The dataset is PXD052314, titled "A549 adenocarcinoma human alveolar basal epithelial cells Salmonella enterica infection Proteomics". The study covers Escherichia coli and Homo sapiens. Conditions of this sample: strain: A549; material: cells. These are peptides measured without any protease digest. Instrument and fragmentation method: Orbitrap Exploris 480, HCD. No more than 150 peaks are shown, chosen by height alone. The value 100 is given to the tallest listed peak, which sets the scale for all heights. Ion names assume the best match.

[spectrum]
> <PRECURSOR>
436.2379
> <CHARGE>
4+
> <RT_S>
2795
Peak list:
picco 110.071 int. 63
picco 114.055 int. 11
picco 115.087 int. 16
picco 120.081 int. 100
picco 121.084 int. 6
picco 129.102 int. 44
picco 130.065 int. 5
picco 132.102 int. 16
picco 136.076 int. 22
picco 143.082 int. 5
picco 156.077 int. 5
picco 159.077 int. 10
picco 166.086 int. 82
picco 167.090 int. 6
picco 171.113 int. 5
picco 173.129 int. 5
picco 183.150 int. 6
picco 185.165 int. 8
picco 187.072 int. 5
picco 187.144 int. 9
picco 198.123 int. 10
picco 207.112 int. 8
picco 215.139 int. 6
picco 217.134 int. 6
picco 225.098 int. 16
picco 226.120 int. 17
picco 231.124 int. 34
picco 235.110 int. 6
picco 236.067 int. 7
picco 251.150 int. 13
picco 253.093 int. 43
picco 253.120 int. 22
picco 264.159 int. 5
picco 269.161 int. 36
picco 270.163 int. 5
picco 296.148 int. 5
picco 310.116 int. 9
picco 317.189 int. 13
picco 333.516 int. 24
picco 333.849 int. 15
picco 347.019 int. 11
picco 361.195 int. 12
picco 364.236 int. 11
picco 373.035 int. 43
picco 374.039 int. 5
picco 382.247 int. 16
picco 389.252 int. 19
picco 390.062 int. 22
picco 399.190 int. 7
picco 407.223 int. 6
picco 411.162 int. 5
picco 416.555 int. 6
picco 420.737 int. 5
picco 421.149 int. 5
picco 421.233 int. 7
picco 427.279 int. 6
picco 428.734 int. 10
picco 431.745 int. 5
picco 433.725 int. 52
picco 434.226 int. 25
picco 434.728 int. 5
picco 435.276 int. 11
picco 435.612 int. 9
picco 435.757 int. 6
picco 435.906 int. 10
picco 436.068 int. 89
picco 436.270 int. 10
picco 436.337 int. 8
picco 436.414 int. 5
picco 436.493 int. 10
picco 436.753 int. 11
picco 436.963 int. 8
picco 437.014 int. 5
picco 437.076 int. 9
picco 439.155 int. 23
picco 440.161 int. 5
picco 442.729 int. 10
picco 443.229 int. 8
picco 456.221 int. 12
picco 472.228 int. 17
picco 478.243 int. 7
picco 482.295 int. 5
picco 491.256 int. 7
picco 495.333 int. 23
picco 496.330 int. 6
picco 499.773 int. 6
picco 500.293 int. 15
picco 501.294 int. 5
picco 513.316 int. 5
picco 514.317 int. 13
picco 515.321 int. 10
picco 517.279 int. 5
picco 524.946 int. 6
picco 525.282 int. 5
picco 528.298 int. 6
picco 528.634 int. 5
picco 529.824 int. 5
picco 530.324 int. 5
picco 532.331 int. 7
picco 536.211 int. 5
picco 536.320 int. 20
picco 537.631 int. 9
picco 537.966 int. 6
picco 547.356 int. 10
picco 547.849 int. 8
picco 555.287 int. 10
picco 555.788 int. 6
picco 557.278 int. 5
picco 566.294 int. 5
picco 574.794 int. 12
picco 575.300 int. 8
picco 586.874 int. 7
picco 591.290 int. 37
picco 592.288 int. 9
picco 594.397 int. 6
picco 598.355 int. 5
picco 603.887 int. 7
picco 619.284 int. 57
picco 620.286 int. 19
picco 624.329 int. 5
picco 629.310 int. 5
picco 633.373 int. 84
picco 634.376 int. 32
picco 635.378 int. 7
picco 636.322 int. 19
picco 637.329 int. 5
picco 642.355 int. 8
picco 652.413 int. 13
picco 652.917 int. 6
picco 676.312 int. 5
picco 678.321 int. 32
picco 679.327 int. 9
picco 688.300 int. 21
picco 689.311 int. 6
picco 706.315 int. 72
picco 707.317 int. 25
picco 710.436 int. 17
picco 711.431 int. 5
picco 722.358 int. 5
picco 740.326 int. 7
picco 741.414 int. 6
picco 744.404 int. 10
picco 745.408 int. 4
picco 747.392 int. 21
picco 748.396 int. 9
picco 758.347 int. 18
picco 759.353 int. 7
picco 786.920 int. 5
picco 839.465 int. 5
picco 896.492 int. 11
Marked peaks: 389.252: y3 +LRT | 536.320: y4 +F | 633.373: y5 +P | 317.189: y5++ | 472.228: b3 +RWE | 747.392: b5 +FK | 442.729: b6++ +H | 491.256: b7++ +P | 555.287: b8++ +Q | 744.404: y6-NH3 | 420.737: y7-H2O++ | 421.233: y7-NH3++ | 433.725: b6-H2O++ | 514.317: internal PFLR | 591.290: internal WEFK | 110.071: imm H | 120.081: imm F | 121.084: imm F 13C | 434.226: b6-H2O++ 13C | 434.728: b6-H2O++ 13C2 | 443.229: b6++ 13C | 555.788: b8++ 13C | 592.288: internal WEFK 13C | 634.376: y5 13C | 635.378: y5 13C2 | 745.408: y6-NH3 13C | 748.396: b5 13C
Potential peptides: {"RWEFKHPQPFLRT": 0.99}
Modified residues: none | Molecular formula: C83H120N24O18 | Calculated monoisotopic mass: 1740.9212 Da | Matched intensity: 28% | Bond coverage: 7 of 12 | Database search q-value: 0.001 | Residues whose order the peaks leave open: R1-E3, F4-K5, L11-T13
Further peaks fit a co-eluting peptide: DHGEPIGRGTKVILHL/4 at m/z 436.25, with 132.102: y1 | 253.093: b2 | 269.161: y2 | 310.116: b3 | 382.247: y3 | 439.155: b4 | 536.211: b5 | 594.397: y5 | 706.315: b7